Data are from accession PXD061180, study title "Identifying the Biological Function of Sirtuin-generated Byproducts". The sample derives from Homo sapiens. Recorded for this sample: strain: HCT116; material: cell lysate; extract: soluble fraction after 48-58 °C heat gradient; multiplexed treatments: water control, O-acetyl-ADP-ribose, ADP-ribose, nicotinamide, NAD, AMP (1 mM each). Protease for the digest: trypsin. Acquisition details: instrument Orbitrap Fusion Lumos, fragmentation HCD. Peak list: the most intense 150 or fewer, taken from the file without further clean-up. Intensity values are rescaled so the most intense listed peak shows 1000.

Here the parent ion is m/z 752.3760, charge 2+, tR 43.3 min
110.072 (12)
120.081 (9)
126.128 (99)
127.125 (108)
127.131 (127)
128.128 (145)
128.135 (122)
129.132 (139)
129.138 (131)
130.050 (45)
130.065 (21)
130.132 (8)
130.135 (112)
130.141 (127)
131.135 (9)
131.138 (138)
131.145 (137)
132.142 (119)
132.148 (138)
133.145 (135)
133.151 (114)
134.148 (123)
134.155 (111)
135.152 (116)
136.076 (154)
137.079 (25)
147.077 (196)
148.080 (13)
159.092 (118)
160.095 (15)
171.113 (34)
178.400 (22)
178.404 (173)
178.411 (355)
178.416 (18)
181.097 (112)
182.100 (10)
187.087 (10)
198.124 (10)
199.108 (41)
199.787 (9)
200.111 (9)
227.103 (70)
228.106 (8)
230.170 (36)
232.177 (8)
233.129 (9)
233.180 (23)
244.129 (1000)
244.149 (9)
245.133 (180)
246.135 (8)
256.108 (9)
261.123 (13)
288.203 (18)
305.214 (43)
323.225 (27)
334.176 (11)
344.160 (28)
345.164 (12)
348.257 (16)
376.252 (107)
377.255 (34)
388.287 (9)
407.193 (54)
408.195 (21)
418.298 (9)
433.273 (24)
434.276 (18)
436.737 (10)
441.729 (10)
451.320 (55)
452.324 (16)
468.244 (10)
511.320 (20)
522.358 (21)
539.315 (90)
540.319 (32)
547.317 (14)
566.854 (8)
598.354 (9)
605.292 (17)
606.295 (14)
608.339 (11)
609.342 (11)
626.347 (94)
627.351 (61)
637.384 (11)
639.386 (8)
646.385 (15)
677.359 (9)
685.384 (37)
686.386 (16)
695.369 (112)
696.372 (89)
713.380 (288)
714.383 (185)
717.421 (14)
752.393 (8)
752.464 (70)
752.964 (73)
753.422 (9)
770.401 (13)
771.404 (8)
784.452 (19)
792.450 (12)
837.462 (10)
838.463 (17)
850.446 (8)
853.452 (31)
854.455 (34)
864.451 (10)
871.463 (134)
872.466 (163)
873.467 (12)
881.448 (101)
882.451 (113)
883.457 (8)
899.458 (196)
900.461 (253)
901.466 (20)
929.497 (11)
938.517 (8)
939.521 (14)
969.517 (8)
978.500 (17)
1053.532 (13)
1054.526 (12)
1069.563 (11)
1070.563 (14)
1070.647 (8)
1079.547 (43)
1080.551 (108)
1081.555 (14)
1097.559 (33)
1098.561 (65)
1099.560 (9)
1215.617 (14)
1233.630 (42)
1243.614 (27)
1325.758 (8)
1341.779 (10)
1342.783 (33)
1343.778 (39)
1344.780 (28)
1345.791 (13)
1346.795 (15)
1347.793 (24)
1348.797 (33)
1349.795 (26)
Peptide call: [TMTpro]-AYSSWPTYPQ
P(correct): 99%
Mods: a TMTpro tag on the N-terminus
Calculated mass: 1502.7366 Da
Precursor error: +0.5 ppm
Explained intensity: 71%
Protein's organism: Homo sapiens
Measured neutral mass: 1502.737 Da
Cleavage: one end was not made by the enzyme
Stretches of unproven order: P6-T7
Peak labels:
  126.128 tag reporter
  127.125 tag reporter
  127.131 tag reporter
  128.128 tag reporter
  128.135 tag reporter
  129.132 tag reporter
  129.138 tag reporter
  130.132 tag reporter
  130.135 tag reporter
  130.141 tag reporter
  131.135 tag reporter
  131.138 tag reporter
  131.145 tag reporter
  132.142 tag reporter
  132.148 tag reporter
  133.145 tag reporter
  133.151 tag reporter
  134.148 tag reporter
  134.155 tag reporter
  135.152 tag reporter
  136.076 immonium Y
  137.079 immonium Y isotope
  147.077 y1+
  148.080 y1+ isotope
  159.092 immonium W
  160.095 immonium W isotope
  171.113 int(PT-CO)
  181.097 int(PT-H2O)
  182.100 int(PT-H2O) isotope
  199.108 int(PT)
  200.111 int(PT) isotope
  227.103 y2-NH3+
  228.106 y2-NH3+ isotope
  233.129 int(YP-CO)
  244.129 y2+
  245.133 y2+ isotope
  246.135 y2+ 2nd isotope
  261.123 int(YP)
  305.214 tag ion
  348.257 a1+
  376.252 b1+
  377.255 b1+ isotope
  407.193 y3+
  408.195 y3+ isotope
  511.320 a2+
  539.315 b2+
  540.319 b2+ isotope
  598.354 a3+
  605.292 y5+
  608.339 b3-H2O+
  626.347 b3+
  627.351 b3+ isotope
  685.384 a4+
  686.386 a4+ isotope
  695.369 b4-H2O+
  696.372 b4-H2O+ isotope
  713.380 b4+
  714.383 b4+ isotope
  871.463 a5+
  881.448 b5-H2O+
  882.451 b5-H2O+ isotope
  883.457 b5-H2O+ 2nd isotope
  899.458 b5+
  978.500 b6-H2O+
  1069.563 a7+
  1070.563 a7+ isotope
  1079.547 b7-H2O+
  1097.559 b7+